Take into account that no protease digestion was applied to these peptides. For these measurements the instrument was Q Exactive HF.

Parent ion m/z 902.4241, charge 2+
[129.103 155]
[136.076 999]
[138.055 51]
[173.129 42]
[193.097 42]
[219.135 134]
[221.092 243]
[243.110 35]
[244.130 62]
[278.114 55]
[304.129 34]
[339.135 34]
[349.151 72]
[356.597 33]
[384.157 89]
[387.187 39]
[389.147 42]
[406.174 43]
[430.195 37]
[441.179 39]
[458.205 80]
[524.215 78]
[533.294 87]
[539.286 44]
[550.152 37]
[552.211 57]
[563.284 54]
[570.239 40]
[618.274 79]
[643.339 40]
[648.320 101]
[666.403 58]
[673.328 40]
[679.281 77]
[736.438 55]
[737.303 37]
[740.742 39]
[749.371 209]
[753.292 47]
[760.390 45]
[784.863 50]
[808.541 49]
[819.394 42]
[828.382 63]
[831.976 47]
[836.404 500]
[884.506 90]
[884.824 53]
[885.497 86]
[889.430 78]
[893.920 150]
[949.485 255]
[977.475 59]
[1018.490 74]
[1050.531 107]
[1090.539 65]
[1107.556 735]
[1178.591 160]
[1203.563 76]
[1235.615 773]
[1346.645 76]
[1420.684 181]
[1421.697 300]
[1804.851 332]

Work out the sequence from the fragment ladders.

With m/z 902.4241 and charge 2+, the precursor has a neutral mass of 1802.834 Da.

y-ion series, C-terminus onward, starting at 19.018 (water plus a proton):
y2 219.135: +200.117 = perhaps L/I + S, or T + V (order unknown)
y 533.294: +314.159 = perhaps K + W (order unknown)
y 648.320: +115.026 = D
y 749.371: +101.051 = T
y 836.404: +87.033 = S
y 949.485: +113.081 = L/I
y 1050.531: +101.046 = T
y 1107.556: +57.025 = G
y 1178.591: +71.035 = A
y 1235.615: +57.024 = G
y 1420.684: +185.069 = perhaps A + N, or G + Q (order unknown)
Step from the last y ion to MH+: 383.16 = an open gap

b series from the N-terminal end, starting value H+ (1.007):
b2 221.092: +220.085 = perhaps G + Y (order unknown)
b3 384.157: +163.065 = Y
b4 441.179: +57.022 = G

Across the two ladders, b 441.179 to the complement of y 1235.615: 128.05 = Q

From these steps alone: [gap 220.085]YGQGAGTLSTD[gap 314.159][gap 200.117]. Read L as L or I.

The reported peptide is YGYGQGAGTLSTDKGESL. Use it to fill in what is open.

220.085 = YG (calculated 220.085)
314.159 = KGE (calculated 314.159)
200.117 = SL (calculated 200.116)
The peptide's calculated mass is 1802.832 Da.

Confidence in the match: 99%
Assigned peaks: Y immonium (136.076), a2 (193.097), y2 (219.135), b2 (221.092), internal GQG (243.110), internal DK (244.130), internal GYG (278.114), internal YGQ (349.151), b3 (384.157), y4-18 (387.187), internal GYGQ (406.174), internal DKGE (430.195), b4 (441.179), y5 (533.294), b5-17 (552.211), y6 (648.320), y14-18^2+ (673.328), b7-18 (679.281), y7 (749.371), y8 (836.404), prec-17^2+ (893.920), y9 (949.485), y10 (1050.531), y11-17 (1090.539), y11 (1107.556), y12 (1178.591), y13 (1235.615), y14-17 (1346.645), y15 (1420.684), y15 13C (1421.697)